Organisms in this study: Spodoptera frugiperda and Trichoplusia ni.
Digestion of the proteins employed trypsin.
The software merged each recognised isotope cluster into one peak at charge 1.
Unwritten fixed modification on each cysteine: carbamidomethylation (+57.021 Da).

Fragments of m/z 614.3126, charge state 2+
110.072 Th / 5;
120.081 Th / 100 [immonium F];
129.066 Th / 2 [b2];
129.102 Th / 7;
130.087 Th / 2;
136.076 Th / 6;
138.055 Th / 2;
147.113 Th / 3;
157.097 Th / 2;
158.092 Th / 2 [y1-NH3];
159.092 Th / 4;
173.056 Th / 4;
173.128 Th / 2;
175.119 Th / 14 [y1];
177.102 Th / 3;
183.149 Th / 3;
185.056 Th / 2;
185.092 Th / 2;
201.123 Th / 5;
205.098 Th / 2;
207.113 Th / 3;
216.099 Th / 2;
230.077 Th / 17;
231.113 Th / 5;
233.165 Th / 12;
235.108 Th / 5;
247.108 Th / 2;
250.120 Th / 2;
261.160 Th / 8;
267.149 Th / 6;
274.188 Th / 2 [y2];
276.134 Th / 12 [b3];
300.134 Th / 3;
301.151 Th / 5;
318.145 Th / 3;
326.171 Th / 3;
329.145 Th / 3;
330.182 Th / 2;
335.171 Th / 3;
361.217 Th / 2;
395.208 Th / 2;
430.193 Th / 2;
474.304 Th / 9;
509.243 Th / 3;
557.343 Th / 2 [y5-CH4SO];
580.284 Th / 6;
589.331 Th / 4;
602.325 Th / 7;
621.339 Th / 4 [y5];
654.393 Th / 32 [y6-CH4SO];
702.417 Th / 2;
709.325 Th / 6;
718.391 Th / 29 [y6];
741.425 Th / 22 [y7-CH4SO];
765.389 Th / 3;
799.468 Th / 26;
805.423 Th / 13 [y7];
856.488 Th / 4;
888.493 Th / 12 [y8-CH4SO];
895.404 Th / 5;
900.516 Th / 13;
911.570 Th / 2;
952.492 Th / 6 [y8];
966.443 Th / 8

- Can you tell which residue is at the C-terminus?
  It is arginine (R).

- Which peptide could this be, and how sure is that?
  AGFFSPSLM[+15.9949]VR
Match confidence: very strong

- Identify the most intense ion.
  The signal at m/z 120.081 is annotated immonium F: the immonium ion of phenylalanine.

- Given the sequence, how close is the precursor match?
  The expected m/z is 614.3132, making the error -0.9 ppm.

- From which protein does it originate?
  GRB10-interacting GYF protein 2 isoform X1 (LOC118265250, A0A9R0E7U9, Spodoptera frugiperda), residues 854 to 864; it is shared, with other genes numbering 3.

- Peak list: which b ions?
  b2 and b3.